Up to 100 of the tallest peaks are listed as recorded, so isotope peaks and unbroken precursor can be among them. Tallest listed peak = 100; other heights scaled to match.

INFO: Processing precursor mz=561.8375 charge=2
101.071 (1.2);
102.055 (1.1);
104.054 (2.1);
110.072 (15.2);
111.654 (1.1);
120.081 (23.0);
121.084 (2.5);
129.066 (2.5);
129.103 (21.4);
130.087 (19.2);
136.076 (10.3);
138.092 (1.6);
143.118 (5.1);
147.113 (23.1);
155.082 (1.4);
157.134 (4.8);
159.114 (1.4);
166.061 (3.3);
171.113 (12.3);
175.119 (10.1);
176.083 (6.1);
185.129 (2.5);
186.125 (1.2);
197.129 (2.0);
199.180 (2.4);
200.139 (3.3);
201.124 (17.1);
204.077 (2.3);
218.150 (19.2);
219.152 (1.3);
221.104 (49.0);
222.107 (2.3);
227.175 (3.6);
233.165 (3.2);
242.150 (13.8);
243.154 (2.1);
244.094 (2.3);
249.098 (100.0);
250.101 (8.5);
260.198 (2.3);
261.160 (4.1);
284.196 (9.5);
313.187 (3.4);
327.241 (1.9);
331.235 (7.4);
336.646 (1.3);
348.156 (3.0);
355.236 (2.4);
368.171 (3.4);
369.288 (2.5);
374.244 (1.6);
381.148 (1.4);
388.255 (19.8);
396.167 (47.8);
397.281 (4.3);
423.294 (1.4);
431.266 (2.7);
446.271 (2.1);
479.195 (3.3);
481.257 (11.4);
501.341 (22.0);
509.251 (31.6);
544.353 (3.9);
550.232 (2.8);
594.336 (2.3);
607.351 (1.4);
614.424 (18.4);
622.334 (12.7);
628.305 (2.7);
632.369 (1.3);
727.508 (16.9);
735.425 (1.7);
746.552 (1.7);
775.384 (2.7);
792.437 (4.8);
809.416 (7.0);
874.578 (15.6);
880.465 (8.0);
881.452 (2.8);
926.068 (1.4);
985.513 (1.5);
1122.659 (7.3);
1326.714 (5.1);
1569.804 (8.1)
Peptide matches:
  (-17.03)-QHFLILGLAK [0.99]
Elemental formula: C55H87N13O12
Mass error: +0.7 ppm
Explained intensity: 82%
Bonds covered: 8 of 9
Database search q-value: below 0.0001
Taxon: Bacillus subtilis
Residues whose order the peaks leave open: Q1-H2
Explained peaks: 249.098 [b2], 221.104 [a2], 396.167 [b3], 509.251 [b4], 147.113 [y1], 120.081 [immonium F], 501.341 [y5], 129.103 [y1-H2O], 388.255 [y4], 218.150 [y2], 130.087 [y1-NH3], 614.424 [y6], 201.124 [y2-NH3], 727.508 [y7], 874.578 [y8], 110.072 [immonium H], 242.150 [int GLA], 622.334 [b5], 171.113 [int LG], 481.257 [a4], 284.196 [int ILG], 250.101 [b2 M+1], 331.235 [y3], 143.118 [int LG-CO], 792.437 [b7], 157.134 [int LA-CO], 397.281 [int LILG], 261.160 [int FL], 227.175 [int LI], 368.171 [a3], 200.139 [y2-H2O], 233.165 [int FL-CO], 185.129 [int LA], 121.084 [immonium F M+1], 199.180 [int LI-CO], 355.236 [int LGLA], 222.107 [a2 M+1], 243.154 [int GLA M+1], 735.425 [b6], 374.244 [int FLI], 219.152 [y2 M+1], 101.071 [immonium Q]

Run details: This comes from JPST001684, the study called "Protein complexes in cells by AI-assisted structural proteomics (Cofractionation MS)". Species: Bacillus subtilis subsp. subtilis str. 168. Experimental condition: strain: 168. The protease here was trypsin. Run on Q Exactive.